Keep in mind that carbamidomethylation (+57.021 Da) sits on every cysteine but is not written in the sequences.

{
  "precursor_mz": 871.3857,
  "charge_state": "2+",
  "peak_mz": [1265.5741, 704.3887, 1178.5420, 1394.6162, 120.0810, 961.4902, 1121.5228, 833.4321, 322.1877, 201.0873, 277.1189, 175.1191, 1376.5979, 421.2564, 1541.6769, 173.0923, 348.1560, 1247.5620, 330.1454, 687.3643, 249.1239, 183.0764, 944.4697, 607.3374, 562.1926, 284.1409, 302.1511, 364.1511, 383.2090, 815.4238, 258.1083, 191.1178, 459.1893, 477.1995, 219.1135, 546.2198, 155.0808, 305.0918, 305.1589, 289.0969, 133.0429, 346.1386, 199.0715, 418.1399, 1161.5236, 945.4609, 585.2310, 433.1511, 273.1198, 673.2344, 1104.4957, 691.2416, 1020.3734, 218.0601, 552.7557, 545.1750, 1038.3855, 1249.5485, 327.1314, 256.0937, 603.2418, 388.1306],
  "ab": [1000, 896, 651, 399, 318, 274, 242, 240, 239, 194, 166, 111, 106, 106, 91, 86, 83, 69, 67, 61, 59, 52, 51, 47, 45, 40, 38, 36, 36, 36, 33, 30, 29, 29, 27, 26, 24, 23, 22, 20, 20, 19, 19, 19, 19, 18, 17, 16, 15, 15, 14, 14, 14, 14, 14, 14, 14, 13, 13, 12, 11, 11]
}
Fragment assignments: y10 1265.5741, y5 704.3887, y9 1178.5420, y11 1394.6162, Imm-F 120.0810, y7 961.4902, y8 1121.5228, y6 833.4321, y2 322.1877, b2 201.0873, internal FE 277.1189, y1 175.1191, y11-H2O 1376.5979, y3 421.2564, y12 1541.6769, a2 173.0923, b3 348.1560, y10-H2O 1247.5620, b3-H2O 330.1454, y5-NH3 687.3643, internal FE-CO 249.1239, b2-H2O 183.0764, y7-NH3 944.4697, y4 607.3374, internal PW 284.1409, internal FES 364.1511, internal PWV 383.2090, y6-H2O 815.4238, internal QE 258.1083, internal AF-CO 191.1178, b4-H2O 459.1893, b4 477.1995, internal AF 219.1135, b5-H2O 546.2198, internal SGC 305.0918, y2-NH3 305.1589, internal CQ 289.0969, Imm-C(cam) 133.0429, internal FES-H2O 346.1386, internal CQE 418.1399, y9-NH3 1161.5236, internal SGCQ 433.1511, y8-NH3 1104.4957, b9-H2O 1020.3734, internal GC 218.0601, y8-NH3++ 552.7557, b9 1038.3855, b6-H2O 603.2418
Candidate peptides:
#1 EAFESGCQEPWVFR, 99%
Modified residues: only the fixed ones
Monoisotopic mass: 1740.7566 Da
Share of listed intensity explained: 96%
Bonds covered: 12 of 13
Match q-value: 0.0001
Source protein: protein O-GlcNAcase (LOC113507217, A0A7E5WZK6)
Residues: 760-773
Taxon: Trichoplusia ni
Measured neutral mass: 1740.757 Da
Order taken from the database: E1-A2

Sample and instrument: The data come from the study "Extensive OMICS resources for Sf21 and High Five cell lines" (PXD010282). Species listed for the study: Spodoptera frugiperda and Trichoplusia ni. The sample: strain: High Five; material: cells; extract: tryptic peptides, high pH reversed-phase prefractionated; method: MaxQuant Andromeda peak list, HCD FTMS. Digestion: trypsin. Fragment peaks have been charge-reduced to 1+ wherever their charge could be determined.